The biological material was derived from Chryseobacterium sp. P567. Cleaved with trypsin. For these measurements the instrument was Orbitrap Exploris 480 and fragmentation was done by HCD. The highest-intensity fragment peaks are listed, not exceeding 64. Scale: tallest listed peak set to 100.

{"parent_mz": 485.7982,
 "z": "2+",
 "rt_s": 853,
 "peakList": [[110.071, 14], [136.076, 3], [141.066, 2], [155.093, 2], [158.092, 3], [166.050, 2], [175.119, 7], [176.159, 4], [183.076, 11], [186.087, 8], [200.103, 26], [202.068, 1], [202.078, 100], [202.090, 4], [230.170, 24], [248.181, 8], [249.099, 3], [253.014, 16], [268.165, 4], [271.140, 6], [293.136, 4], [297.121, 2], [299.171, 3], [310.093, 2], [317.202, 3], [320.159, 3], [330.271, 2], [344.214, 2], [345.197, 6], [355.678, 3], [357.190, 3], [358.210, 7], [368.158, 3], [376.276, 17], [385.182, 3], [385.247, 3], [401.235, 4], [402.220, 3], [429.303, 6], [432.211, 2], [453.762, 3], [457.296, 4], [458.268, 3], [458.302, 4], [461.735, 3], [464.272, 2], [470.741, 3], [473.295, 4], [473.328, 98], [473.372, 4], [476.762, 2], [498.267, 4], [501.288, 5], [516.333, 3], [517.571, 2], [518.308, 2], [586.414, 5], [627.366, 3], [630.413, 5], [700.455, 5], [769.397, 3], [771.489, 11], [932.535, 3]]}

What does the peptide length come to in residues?
Its length is 7 residues.

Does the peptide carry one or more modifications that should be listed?
Yes, a TMT 6/10/11-plex tag on K7.

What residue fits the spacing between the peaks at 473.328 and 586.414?
The residue matching the gap of 113.086 is leucine or isoleucine (L/I), residue mass 113.084.

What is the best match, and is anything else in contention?
* AQANIPK[+229.1629] - near certain, 98%

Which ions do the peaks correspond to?
b2-NH3 at 183.076, b2 at 200.103, tag ion at 230.170, b3 at 271.140, int ANI at 299.171, a4 at 357.190, b4-NH3 at 368.158, y1 at 376.276, b4 at 385.182, y2 at 473.328, b5 at 498.267, y3 at 586.414, y4 at 700.455, y5 at 771.489

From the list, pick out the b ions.
b2, b3, b4 and b5.

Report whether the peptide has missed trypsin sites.
Zero missed sites.

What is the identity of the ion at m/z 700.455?
m/z 700.455, ion y4, the last 4 residues (NIPK), charge 1+.

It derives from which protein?
Aconitate hydratase (AOB46_09480, A0A0N1KS13, Chryseobacterium indologenes), residues 482 to 488 (shared; other genes: 5).